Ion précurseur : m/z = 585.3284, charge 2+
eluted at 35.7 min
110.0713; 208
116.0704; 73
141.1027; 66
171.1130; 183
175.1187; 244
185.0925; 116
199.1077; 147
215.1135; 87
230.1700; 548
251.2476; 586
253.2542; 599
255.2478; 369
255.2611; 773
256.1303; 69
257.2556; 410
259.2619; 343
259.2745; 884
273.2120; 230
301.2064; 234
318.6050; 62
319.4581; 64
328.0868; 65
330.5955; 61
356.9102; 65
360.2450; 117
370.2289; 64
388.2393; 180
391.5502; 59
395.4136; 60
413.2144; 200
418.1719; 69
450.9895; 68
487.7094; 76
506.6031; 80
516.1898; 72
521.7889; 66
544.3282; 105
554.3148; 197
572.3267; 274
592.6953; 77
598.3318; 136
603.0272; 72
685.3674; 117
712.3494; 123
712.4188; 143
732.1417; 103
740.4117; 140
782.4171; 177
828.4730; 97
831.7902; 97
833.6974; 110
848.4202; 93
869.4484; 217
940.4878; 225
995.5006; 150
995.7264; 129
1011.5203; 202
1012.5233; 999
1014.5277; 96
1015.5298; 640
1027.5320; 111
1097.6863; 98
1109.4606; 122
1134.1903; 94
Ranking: {"(tmt)-ASPSPAPTGR": 0.99}
Molecular formula: C47[13C]4H85N14[15N]O16 | Theoretical neutral mass: 1168.6403 Da | Backbone bonds with an ion: 6 of 9 | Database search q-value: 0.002 | Protein: Endonuclease/exonuclease/phosphatase domain-containing protein (MGAL_10B017030, A0A8B6C964) | Protein positions: 52-61 | Species: Mytilus galloprovincialis | Neutral mass: 1168.642 Da
Ions assigned:
110.0713; 208 n/a
116.0704; 73 n/a
141.1027; 66 n/a
171.1130; 183 n/a
175.1187; 244 y1
185.0925; 116 n/a
199.1077; 147 n/a
215.1135; 87 y2-NH3
230.1700; 548 cleaved tag
251.2476; 586 n/a
253.2542; 599 n/a
255.2478; 369 n/a
255.2611; 773 n/a
256.1303; 69 internal SPA
257.2556; 410 n/a
259.2619; 343 n/a
259.2745; 884 n/a
273.2120; 230 a1
301.2064; 234 b1
318.6050; 62 n/a
319.4581; 64 n/a
328.0868; 65 n/a
330.5955; 61 n/a
356.9102; 65 n/a
360.2450; 117 a2
370.2289; 64 b2-H2O
388.2393; 180 b2
391.5502; 59 n/a
395.4136; 60 n/a
413.2144; 200 y4-NH3
418.1719; 69 n/a
450.9895; 68 n/a
487.7094; 76 n/a
506.6031; 80 n/a
516.1898; 72 n/a
521.7889; 66 n/a
544.3282; 105 a4
554.3148; 197 b4-H2O
572.3267; 274 b4
592.6953; 77 n/a
598.3318; 136 y6
603.0272; 72 n/a
685.3674; 117 y7
712.3494; 123 n/a
712.4188; 143 a6
732.1417; 103 n/a
740.4117; 140 b6
782.4171; 177 y8
828.4730; 97 n/a
831.7902; 97 n/a
833.6974; 110 n/a
848.4202; 93 n/a
869.4484; 217 y9
940.4878; 225 n/a
995.5006; 150 n/a
995.7264; 129 n/a
1011.5203; 202 n/a
1012.5233; 999 n/a
1014.5277; 96 n/a
1015.5298; 640 n/a
1027.5320; 111 n/a
1097.6863; 98 n/a
1109.4606; 122 n/a
1134.1903; 94 n/a

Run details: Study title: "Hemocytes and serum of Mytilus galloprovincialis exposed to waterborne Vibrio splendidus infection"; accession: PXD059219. Sample source (organism): Mytilus galloprovincialis. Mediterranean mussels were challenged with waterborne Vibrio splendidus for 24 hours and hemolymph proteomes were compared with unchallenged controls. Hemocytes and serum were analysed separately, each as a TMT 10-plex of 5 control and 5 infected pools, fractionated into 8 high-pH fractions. Digestion: trypsin. MS instrument: LTQ Orbitrap Elite.